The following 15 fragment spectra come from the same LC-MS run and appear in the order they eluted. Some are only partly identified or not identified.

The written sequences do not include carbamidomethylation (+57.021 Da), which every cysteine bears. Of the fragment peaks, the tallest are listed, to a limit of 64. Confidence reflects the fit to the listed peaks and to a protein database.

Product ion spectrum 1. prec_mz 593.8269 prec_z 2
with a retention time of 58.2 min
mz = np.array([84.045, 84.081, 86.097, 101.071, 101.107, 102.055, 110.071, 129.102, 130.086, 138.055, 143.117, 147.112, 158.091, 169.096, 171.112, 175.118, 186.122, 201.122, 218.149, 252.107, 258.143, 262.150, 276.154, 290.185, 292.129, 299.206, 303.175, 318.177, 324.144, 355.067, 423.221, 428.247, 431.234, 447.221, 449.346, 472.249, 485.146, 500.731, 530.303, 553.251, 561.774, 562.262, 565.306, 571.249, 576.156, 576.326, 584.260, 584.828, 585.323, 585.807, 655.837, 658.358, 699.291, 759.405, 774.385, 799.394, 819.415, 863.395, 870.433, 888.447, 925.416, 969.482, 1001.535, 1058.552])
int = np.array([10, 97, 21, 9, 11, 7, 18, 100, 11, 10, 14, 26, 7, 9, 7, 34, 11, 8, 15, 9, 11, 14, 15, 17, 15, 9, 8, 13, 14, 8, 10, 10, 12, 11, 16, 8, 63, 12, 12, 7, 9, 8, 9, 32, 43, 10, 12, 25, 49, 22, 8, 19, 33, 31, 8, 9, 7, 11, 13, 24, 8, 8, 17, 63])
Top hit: KGLETQVQQR [99%]
Interpreted peaks: imm(E-H2O) = 84.045, imm(K-NH3) = 84.081, imm(L/I) = 86.097, imm(Q) = 101.071, a1 = 101.107, imm(E) = 102.055, y1-NH3 = 158.091, b2-NH3 = 169.096, y1 = 175.118, b2 = 186.122, b3 = 299.206, y2 = 303.175, b4 = 428.247, y3 = 431.234, y4 = 530.303, y5 = 658.358, y6 = 759.405, y7-H2O = 870.433, y7 = 888.447, y8 = 1001.535, y9 = 1058.552

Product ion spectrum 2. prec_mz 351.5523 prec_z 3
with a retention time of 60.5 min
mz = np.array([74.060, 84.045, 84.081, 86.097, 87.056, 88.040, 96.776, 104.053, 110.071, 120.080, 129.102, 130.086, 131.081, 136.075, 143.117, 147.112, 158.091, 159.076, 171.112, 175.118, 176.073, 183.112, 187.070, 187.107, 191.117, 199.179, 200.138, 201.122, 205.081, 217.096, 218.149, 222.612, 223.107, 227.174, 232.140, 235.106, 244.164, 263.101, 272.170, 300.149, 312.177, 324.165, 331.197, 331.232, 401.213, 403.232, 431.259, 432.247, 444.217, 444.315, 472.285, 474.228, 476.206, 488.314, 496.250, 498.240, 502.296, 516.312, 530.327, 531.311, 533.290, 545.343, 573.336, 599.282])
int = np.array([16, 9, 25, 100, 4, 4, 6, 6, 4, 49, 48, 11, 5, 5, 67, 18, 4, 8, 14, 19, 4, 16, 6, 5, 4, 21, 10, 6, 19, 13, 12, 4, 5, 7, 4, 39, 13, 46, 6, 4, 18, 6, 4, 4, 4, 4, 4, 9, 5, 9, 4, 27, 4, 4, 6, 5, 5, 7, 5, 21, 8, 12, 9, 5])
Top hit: TKEHILLAK [75%]
Interpreted peaks: y1(2+) = 74.060, imm(E-H2O) = 84.045, imm(K-NH3) = 84.081, imm(L/I) = 86.097, imm(H) = 110.071, y1-H2O = 129.102, y1-NH3 = 130.086, y1 = 147.112, y2-H2O = 200.138, y2-NH3 = 201.122, y2 = 218.149, a3 = 331.197, y3 = 331.232, y4 = 444.315, b4 = 496.250

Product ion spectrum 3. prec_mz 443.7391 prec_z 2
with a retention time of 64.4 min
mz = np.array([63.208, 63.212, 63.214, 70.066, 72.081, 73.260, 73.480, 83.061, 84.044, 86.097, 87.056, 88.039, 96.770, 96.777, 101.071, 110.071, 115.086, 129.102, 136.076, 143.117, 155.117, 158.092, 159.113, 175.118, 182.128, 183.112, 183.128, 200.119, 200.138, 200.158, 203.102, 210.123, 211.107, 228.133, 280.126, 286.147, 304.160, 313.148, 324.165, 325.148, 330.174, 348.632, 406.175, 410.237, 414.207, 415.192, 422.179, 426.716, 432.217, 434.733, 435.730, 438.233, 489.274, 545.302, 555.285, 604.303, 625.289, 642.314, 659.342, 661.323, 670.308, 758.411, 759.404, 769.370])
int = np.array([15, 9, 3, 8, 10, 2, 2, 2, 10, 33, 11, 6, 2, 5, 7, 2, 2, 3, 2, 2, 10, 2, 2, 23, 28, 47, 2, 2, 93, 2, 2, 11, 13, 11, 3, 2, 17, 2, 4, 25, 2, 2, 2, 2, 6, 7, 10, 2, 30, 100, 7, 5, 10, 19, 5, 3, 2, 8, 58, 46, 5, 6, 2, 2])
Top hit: QVNLQER [99%]
Interpreted peaks: imm(V) = 72.081, imm(E-H2O) = 84.044, imm(L/I) = 86.097, imm(N) = 87.056, a1 = 101.071, y1-NH3 = 158.092, y1 = 175.118, a2 = 200.138, b2-H2O = 210.123, b2-NH3 = 211.107, b2 = 228.133, y2-H2O = 286.147, y2 = 304.160, b3-H2O = 324.165, b3-NH3 = 325.148, y5(2+) = 330.174, y3-H2O = 414.207, y3-NH3 = 415.192, y3 = 432.217, precursor-H2O(2+) = 434.733, b4-NH3 = 438.233, y4 = 545.302, y5-NH3 = 642.314, y5 = 659.342, y6 = 758.411

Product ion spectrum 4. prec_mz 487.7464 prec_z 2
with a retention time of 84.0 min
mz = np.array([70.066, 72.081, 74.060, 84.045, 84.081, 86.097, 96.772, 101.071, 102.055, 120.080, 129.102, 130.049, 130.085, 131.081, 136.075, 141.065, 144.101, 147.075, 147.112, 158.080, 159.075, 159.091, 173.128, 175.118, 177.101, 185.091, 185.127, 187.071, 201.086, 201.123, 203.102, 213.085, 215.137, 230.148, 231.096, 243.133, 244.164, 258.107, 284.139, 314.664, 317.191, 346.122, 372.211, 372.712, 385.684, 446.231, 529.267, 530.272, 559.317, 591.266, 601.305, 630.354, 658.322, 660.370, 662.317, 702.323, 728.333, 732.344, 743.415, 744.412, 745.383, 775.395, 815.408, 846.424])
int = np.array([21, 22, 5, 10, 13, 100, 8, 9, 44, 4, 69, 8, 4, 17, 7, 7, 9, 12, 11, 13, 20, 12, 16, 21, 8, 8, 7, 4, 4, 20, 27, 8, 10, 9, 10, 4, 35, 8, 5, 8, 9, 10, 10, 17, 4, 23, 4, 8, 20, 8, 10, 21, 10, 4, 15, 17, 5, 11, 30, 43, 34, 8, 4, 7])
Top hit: EGASALEAAR [95%]
Interpreted peaks: imm(E-H2O) = 84.045, imm(L/I) = 86.097, a1 = 102.055, a2 = 159.075, y1 = 175.118, b2 = 187.071, b3 = 258.107, y3 = 317.191, y4 = 446.231, y5 = 559.317, y6 = 630.354

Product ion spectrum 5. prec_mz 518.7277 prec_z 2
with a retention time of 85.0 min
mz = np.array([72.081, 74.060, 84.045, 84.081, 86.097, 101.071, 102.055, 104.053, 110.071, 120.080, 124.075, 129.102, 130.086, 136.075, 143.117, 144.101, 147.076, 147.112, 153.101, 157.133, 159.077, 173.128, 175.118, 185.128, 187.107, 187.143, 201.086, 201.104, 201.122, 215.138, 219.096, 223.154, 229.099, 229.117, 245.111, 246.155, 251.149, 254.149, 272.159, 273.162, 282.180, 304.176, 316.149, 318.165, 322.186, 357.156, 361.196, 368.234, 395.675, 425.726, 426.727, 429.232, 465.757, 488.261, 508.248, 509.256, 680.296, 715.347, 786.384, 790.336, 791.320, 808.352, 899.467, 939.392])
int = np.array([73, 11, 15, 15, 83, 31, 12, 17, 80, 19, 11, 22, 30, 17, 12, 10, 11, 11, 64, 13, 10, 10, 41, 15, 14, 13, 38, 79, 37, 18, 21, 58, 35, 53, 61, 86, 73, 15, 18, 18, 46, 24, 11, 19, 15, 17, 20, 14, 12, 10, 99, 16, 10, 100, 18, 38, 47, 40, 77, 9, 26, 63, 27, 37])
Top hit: PMQGDFDAR [99%]
Interpreted peaks: imm(Q-NH3) = 84.045, imm(Q) = 101.071, imm(M) = 104.053, imm(F) = 120.080, y1 = 175.118, a2 = 201.104, b2 = 229.099, y2 = 246.155, b3 = 357.156, y7-H2O(2+) = 395.675, y4 = 508.248, y6 = 680.296, y7-H2O = 790.336, y7-NH3 = 791.320, y7 = 808.352, y8 = 939.392

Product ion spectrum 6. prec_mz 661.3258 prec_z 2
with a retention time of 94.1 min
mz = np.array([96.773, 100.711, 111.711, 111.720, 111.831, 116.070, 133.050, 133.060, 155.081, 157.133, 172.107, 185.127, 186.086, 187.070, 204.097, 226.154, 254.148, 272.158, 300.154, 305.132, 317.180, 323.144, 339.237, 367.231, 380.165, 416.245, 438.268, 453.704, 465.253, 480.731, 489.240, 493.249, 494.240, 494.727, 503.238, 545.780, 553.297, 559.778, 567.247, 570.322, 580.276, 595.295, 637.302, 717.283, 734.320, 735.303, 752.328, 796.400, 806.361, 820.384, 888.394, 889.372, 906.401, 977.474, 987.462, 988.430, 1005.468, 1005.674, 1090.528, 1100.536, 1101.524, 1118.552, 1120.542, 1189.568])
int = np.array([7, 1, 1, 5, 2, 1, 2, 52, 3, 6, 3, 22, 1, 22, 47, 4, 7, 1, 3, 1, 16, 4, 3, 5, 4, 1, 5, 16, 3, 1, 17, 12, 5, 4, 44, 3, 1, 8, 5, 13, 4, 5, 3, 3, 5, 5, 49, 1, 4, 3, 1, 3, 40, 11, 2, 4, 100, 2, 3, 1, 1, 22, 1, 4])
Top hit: ANHGISGDPGVIAN [99%]
Interpreted peaks: y1 = 133.060, PG internal = 155.081, IA-CO internal = 157.133, IA internal = 185.127, b2 = 186.086, y2-NH3 = 187.070, y2 = 204.097, PGV internal = 254.148, y3-NH3 = 300.154, b3-H2O = 305.132, y3 = 317.180, b3 = 323.144, PGVI internal = 367.231, b4 = 380.165, y4 = 416.245, PGVIA internal = 438.268, b10(2+) = 453.704, a5 = 465.253, b5 = 493.249, b11-NH3(2+) = 494.727, b11(2+) = 503.238, y6-NH3 = 553.297, b12(2+) = 559.778, y6 = 570.322, b6 = 580.276, b13(2+) = 595.295, b7 = 637.302, b8-H2O = 734.320, b8-NH3 = 735.303, b8 = 752.328, b10-H2O = 888.394, b10-NH3 = 889.372, b10 = 906.401, a11 = 977.474, b11-H2O = 987.462, b11 = 1005.468, b12-H2O = 1100.536, b12-NH3 = 1101.524, b12 = 1118.552

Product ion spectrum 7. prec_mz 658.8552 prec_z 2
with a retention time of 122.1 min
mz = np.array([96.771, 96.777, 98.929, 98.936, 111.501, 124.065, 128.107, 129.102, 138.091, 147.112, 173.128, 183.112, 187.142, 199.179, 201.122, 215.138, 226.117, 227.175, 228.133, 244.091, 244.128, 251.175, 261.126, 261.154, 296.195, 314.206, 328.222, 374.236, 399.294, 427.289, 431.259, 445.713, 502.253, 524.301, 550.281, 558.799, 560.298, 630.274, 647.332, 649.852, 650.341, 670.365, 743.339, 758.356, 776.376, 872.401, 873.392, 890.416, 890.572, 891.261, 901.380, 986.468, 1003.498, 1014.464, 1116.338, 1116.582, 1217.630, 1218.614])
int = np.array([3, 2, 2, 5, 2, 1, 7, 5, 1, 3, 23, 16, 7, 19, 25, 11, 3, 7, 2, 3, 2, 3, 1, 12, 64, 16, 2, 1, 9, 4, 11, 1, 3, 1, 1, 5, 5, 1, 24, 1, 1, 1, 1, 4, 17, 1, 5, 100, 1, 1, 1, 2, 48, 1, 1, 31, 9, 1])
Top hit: not identified

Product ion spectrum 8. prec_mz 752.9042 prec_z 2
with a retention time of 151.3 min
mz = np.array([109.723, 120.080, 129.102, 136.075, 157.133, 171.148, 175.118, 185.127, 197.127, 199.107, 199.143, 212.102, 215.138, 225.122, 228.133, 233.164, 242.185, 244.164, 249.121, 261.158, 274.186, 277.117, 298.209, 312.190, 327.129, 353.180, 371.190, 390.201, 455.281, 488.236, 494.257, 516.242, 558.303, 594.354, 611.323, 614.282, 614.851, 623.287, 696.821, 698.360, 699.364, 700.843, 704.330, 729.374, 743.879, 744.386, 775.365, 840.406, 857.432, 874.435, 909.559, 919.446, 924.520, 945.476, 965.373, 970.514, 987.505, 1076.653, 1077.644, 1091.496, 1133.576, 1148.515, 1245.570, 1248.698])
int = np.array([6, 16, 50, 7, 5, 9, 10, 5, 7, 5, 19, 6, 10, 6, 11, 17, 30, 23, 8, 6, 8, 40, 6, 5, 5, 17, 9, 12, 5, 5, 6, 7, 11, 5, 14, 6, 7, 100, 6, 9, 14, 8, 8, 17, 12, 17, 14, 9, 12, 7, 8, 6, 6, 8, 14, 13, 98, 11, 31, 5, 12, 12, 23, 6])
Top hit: FQ[Deamidated]LKPSTIADEVR [55%]
Interpreted peaks: imm(F) = 120.080, y1 = 175.118, a2 = 249.121, y2 = 274.186, b2 = 277.117, b3 = 390.201, y9(2+) = 494.257, y10(2+) = 558.303, y11(2+) = 614.851, precursor-NH3(2+) = 744.386, b9-NH3 = 970.514, y9 = 987.505

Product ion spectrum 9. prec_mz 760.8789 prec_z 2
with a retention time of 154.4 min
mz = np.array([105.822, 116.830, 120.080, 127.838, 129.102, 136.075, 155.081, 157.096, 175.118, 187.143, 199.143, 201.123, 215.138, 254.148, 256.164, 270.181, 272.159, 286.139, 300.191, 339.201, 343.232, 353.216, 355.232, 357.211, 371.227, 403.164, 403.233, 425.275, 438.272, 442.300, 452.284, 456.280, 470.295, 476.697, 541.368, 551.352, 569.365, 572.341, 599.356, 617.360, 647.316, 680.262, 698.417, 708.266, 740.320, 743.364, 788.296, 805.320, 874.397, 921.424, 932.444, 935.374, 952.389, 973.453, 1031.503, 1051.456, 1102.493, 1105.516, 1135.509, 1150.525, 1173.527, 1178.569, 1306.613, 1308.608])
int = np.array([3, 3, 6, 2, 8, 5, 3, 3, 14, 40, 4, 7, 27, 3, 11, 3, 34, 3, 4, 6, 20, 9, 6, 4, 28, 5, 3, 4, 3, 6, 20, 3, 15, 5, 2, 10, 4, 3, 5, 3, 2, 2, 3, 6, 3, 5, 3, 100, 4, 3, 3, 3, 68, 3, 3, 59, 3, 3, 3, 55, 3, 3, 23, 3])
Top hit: TVGIVVFPGSNCDR [95%]
Interpreted peaks: imm(F) = 120.080, VG-CO internal = 129.102, PG internal = 155.081, VG internal = 157.096, y1 = 175.118, VV internal = 199.143, b2 = 201.123, VGI internal = 270.181, a4 = 343.232, b4-H2O = 353.216, b4 = 371.227, y7(2+) = 403.164, a5 = 442.300, b5-H2O = 452.284, b5 = 470.295, y8(2+) = 476.697, a6 = 541.368, b6-H2O = 551.352, b6 = 569.365, b7-H2O = 698.417, y6 = 708.266, y7-NH3 = 788.296, y7 = 805.320, y8 = 952.389, y9 = 1051.456, y10 = 1150.525

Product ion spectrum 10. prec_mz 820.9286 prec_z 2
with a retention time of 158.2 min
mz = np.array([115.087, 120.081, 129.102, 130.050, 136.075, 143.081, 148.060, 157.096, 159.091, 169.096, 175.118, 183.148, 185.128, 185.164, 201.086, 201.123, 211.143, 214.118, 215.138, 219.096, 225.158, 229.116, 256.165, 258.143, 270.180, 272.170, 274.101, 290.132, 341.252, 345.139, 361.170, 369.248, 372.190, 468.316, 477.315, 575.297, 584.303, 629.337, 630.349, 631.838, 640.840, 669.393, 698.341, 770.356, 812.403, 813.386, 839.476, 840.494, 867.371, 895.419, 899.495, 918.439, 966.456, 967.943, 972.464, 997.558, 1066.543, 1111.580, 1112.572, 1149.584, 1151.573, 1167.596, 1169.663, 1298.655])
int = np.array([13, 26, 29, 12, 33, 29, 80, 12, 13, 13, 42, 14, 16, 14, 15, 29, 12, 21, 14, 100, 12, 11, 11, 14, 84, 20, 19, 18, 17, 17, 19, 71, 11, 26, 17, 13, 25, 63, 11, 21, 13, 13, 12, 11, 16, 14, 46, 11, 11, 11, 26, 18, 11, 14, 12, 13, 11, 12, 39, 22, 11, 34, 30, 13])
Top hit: GVIVVNSPEGNTIAAAE [70%] / GVLVVNSPEGNTIAAAE [25%]
The sequence fits with Ile and with Leu.
Interpreted peaks (best match): AA-CO internal = 115.087, a2 = 129.102, y1-H2O = 130.050, AA internal = 143.081, y1 = 148.060, b2 = 157.096, IA internal = 185.128, y2-H2O = 201.086, VN internal = 214.118, TI internal = 215.138, y2 = 219.096, IAA internal = 256.165, b3 = 270.180, y3 = 290.132, a4 = 341.252, y4 = 361.170, b4 = 369.248, b5 = 468.316, y6 = 575.297, b7 = 669.393, precursor-NH3(2+) = 812.403, y10 = 972.464, b11 = 1066.543, b12-H2O = 1149.584, b12 = 1167.596

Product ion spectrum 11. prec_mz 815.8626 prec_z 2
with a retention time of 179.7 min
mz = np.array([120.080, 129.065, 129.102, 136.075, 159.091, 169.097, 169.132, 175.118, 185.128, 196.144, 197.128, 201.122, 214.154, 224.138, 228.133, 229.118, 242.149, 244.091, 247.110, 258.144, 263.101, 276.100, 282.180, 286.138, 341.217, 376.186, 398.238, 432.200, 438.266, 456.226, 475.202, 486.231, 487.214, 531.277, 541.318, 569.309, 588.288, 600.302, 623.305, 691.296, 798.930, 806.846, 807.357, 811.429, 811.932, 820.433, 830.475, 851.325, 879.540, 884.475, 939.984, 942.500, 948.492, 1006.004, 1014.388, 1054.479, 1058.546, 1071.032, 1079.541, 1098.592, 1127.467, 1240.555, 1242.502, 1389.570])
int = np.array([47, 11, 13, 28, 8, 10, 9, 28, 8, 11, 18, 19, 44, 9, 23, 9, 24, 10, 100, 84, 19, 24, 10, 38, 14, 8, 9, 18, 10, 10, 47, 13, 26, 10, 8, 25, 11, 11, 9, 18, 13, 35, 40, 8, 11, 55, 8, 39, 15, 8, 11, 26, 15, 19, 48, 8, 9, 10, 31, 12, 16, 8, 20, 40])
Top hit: QIFDLYCCVRPC [99%]
Interpreted peaks: imm(F) = 120.080, imm(Y) = 136.075, a2 = 214.154, b2-H2O = 224.138, b2 = 242.149, y2 = 276.100, IFD internal = 376.186, y3 = 432.200, b4-H2O = 486.231, b4-NH3 = 487.214, b5-NH3 = 600.302, y5 = 691.296, precursor-H2O(2+) = 806.846, y6 = 851.325, y7 = 1014.388, y8 = 1127.467, y9 = 1242.502, y10 = 1389.570

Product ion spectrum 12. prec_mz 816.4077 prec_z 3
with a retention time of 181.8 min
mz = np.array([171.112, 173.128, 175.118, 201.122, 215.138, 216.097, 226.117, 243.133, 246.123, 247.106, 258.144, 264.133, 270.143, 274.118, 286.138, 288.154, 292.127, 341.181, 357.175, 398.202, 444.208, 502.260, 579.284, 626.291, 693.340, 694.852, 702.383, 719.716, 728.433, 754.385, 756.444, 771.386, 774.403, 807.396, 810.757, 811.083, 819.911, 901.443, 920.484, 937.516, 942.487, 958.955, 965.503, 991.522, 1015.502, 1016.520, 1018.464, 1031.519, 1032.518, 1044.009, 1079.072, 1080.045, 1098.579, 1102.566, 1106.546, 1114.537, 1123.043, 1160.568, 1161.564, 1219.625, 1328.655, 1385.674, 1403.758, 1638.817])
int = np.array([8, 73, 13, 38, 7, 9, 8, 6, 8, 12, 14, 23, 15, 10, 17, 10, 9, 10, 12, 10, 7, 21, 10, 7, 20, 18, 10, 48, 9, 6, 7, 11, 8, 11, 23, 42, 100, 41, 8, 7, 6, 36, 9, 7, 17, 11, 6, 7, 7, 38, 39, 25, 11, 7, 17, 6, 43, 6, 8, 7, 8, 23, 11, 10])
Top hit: no peptide assigned

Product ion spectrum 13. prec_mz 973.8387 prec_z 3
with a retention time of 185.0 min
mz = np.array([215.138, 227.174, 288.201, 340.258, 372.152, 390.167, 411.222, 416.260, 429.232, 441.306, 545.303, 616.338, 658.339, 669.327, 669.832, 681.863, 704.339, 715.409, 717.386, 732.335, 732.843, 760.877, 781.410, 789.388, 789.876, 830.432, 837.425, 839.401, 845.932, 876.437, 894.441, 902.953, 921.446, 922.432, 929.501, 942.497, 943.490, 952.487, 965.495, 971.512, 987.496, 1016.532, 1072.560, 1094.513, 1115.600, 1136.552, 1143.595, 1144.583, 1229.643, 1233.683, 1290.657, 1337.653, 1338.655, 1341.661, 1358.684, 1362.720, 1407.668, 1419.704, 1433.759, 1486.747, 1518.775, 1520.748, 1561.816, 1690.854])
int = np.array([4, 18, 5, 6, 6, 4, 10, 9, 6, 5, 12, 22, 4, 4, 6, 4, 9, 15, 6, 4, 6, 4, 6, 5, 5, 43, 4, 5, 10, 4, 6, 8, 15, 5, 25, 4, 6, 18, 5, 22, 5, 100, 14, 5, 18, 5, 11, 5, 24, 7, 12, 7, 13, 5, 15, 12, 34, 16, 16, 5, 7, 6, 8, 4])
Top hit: LILTPHLGASTEEAQENVAIDVAEQIR selected as M+2 [85%] / LILTPHLGASTEEAQEN[Deamidated]VAIDVAEQIR selected as M+1 [5%]
A deamidated peptide is hard to tell from a heavier isotope of the unmodified one.
Interpreted peaks (best match): b2 = 227.174, y2 = 288.201, b3 = 340.258, QEN internal = 372.152, y3 = 416.260, b4 = 441.306, y4 = 545.303, y5 = 616.338, b13(2+) = 681.863, y6 = 715.409, b14(2+) = 717.386, b15(2+) = 781.410, y7 = 830.432, b16-NH3(2+) = 837.425, b16(2+) = 845.932, b17-NH3(2+) = 894.441, b17(2+) = 902.953, b18-H2O(2+) = 943.490, b18(2+) = 952.487, b12 = 1233.683, y25-NH3(2+) = 1337.653, b13 = 1362.720, b14 = 1433.759, b15 = 1561.816, b16 = 1690.854

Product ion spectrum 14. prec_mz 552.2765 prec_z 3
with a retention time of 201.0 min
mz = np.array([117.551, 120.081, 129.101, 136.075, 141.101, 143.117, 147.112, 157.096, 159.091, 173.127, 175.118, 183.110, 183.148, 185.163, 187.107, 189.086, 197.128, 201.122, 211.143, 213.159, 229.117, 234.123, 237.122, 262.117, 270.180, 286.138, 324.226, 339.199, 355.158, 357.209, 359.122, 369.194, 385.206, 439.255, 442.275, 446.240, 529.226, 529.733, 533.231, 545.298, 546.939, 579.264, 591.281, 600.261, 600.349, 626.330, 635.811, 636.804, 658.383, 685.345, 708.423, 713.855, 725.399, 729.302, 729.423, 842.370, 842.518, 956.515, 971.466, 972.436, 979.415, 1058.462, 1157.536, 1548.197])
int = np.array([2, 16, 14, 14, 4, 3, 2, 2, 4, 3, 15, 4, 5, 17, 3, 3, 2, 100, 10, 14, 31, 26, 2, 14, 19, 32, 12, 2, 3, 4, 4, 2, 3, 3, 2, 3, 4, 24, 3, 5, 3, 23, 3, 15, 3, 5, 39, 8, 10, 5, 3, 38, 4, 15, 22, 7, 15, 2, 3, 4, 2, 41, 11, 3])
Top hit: DLGVIVNE[Methyl]LESCHR [20%] / DLGVIVNELE[Methyl]SCHR [20%]
The fragments leave the site open.
Interpreted peaks (best match): GV-CO internal = 129.101, GV internal = 157.096, y1 = 175.118, VI-CO internal = 185.163, a2 = 201.122, VI internal = 213.159, b2 = 229.117, LGV internal = 270.180, b3 = 286.138, a4 = 357.209, b4 = 385.206, y8(2+) = 529.733, y9(2+) = 579.264, y10(2+) = 635.811, y11(2+) = 685.345, y12(2+) = 713.855, y8 = 1058.462, y9 = 1157.536

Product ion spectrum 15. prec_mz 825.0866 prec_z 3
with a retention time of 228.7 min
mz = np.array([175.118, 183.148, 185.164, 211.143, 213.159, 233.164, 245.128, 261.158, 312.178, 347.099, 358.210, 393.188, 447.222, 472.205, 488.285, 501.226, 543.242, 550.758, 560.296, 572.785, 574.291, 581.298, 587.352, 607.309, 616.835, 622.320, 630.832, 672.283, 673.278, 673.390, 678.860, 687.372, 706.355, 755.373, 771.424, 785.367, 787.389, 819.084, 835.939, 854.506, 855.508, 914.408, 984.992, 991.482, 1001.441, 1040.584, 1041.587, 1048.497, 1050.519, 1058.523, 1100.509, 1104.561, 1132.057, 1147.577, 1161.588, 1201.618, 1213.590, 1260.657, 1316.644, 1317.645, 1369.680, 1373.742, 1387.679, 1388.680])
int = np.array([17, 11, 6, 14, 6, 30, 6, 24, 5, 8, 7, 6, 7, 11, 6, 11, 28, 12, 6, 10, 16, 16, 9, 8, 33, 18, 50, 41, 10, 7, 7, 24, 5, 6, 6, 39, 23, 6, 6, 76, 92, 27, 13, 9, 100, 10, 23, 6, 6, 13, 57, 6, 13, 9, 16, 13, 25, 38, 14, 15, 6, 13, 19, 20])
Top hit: LPFFGEKDLGVIVNE[Methyl]LESCHR [20%] / LPFFGEKDLGVIVNELE[Methyl]SCHR [20%]
The fragments leave the site open.
Interpreted peaks (best match): y1 = 175.118, a2 = 183.148, b2 = 211.143, y2 = 312.178, b3 = 358.210, y3 = 472.205, y20(3+) = 787.389, precursor-H2O(3+) = 819.084, y17(2+) = 984.992, y18(2+) = 1058.523, b10 = 1104.561, y19(2+) = 1132.057, y11 = 1369.680

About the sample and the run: Cleaved with trypsin. Precursors were fragmented using HCD; instrument: Q Exactive.